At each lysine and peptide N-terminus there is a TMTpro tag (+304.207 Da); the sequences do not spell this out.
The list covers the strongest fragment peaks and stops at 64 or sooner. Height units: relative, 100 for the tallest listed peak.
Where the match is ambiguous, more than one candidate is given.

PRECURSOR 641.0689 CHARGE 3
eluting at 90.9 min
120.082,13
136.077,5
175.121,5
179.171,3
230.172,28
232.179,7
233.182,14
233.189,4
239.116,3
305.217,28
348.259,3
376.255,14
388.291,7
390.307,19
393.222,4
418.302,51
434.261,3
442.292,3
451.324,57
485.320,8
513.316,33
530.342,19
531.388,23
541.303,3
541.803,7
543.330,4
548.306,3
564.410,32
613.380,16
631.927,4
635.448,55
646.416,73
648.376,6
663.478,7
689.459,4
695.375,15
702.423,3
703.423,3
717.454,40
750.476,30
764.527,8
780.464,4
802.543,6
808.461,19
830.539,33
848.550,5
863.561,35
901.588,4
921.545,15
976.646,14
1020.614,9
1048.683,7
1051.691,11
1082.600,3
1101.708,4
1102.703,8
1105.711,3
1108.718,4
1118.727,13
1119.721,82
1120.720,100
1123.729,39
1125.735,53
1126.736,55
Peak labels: 451.324 -> y_1 +K, 564.410 -> y_2 +L, 663.478 -> y_3 +V, 764.527 -> y_4 +T, 901.588 -> y_5 +H, 434.261 -> b_1 +E, 548.306 -> b_3 +GG, 695.375 -> b_4 +F, 808.461 -> b_5 +L, 921.545 -> b_6 +L, 1020.614 -> b_7 +V, 442.292 -> y_5-H2O^2, 780.464 -> a_5, 120.082 -> immonium F, 305.217 -> intact tag
Best hit: EGGFLLVHTVLK
Chance of being right: 0.99
Alternatives: n/a
Monoisotopic mass: 1920.1694 Da | Source protein: Fatty acid synthase (Fasn, P19096) | Protein positions: 1333-1344 | Precursor neutral mass: 1920.185 Da

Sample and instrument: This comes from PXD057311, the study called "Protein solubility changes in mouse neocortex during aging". The sample is from Mus musculus. Recorded for this sample: run type: fraction series; material: neocortex; fraction: basic pH fraction 30. Cleaved with trypsin. Fragmentation was carried out by HCD, with Orbitrap Exploris 480 as the instrument.